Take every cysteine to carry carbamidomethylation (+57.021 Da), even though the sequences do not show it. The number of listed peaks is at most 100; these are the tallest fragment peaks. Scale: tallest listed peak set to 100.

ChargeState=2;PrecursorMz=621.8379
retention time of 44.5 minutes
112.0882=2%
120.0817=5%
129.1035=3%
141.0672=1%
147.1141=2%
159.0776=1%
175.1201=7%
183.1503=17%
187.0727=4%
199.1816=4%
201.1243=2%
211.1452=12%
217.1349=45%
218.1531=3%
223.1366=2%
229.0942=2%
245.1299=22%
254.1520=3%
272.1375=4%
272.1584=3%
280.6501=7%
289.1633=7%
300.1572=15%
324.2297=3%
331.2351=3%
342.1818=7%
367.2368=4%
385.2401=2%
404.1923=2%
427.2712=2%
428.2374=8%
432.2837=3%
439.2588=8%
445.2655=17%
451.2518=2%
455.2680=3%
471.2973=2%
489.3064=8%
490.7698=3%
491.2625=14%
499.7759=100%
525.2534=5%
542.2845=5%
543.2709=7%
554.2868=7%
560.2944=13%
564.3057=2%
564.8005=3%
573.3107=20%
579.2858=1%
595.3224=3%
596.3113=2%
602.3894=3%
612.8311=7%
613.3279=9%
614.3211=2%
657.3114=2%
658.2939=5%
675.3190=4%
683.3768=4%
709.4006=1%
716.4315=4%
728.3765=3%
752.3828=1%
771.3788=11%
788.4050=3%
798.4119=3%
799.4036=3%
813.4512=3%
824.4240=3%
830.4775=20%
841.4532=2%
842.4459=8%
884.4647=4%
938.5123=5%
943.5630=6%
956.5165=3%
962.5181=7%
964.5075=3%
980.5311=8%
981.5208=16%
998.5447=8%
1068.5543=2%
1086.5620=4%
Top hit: PFPIIDDRNR [confident]
PTMs: none | Theoretical neutral mass: 1241.6517 Da | Mass error: +7.7 ppm | Bonds covered: 9 of 9 | Organism: Homo sapiens
Explained peaks:
m/z 112.09: Imm-R-NH3
m/z 120.08: Imm-F
m/z 175.12: y1
m/z 183.15: internal PI-CO
m/z 211.15: internal PI
m/z 217.13: a2
m/z 245.13: b2
m/z 272.14: y2-NH3
m/z 289.16: y2
m/z 324.23: internal PII
m/z 342.18: b3
m/z 427.27: a4
m/z 428.24: y3-NH3
m/z 439.26: internal PIID
m/z 445.27: y3
m/z 451.25: y7^2+
m/z 455.27: b4
m/z 471.30: internal FPII
m/z 490.77: y8-H2O^2+
m/z 491.26: y8-NH3^2+
m/z 499.78: y8^2+
m/z 542.28: y4-H2O
m/z 543.27: y4-NH3
m/z 554.29: internal PIIDD
m/z 560.29: y4
m/z 564.31: y9-H2O^2+
m/z 564.80: y9-NH3^2+
m/z 573.31: y9^2+
m/z 612.83: prec-H2O^2+
m/z 613.33: prec-NH3^2+
m/z 657.31: y5-H2O
m/z 658.29: y5-NH3
m/z 675.32: y5
m/z 683.38: b6
m/z 771.38: y6-NH3
m/z 788.41: y6
m/z 798.41: b7
m/z 884.46: y7-NH3
m/z 980.53: y8-H2O
m/z 981.52: y8-NH3
m/z 998.54: y8
m/z 1068.55: b9

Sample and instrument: organism=Homo sapiens. Fragmentation technique: HCD.